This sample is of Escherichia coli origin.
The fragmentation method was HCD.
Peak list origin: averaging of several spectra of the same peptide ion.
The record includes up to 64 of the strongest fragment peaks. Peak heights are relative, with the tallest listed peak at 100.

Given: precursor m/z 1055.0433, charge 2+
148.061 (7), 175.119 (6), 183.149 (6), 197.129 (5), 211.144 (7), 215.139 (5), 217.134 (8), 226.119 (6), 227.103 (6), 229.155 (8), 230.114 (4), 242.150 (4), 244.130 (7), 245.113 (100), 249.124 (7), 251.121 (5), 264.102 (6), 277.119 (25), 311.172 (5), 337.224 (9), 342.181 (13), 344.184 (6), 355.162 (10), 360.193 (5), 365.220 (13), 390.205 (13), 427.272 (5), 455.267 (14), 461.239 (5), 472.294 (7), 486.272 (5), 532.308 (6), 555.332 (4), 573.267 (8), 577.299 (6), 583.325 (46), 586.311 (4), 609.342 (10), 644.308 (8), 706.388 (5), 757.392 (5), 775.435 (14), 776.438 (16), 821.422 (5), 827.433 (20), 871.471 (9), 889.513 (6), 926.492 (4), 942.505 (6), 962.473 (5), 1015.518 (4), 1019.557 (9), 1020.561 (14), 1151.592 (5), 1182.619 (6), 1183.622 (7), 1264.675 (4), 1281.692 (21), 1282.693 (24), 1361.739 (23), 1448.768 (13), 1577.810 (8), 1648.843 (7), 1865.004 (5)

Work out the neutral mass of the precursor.
It comes to 2108.072 Da, via (m/z − 1.00728) × 2.

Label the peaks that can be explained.
532.308 (y5); 776.438 (y7); 889.513 (y8); 1020.561 (y9); 1151.592 (y10); 1264.675 (y11); 1361.739 (y12); 1448.768 (y13); 1648.843 (y15); 277.119 (b2); 390.205 (b3); 461.239 (b4); 249.124 (a2); 342.181 (int. PLM); 586.311 (int. PLMMI)

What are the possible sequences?
FELAAESPLMMIMLNALSK, probability 99%

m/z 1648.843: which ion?
The signal at m/z 1648.843 is annotated y15: the last 15 residues (AESPLMMIMLNALSK), charge 1+.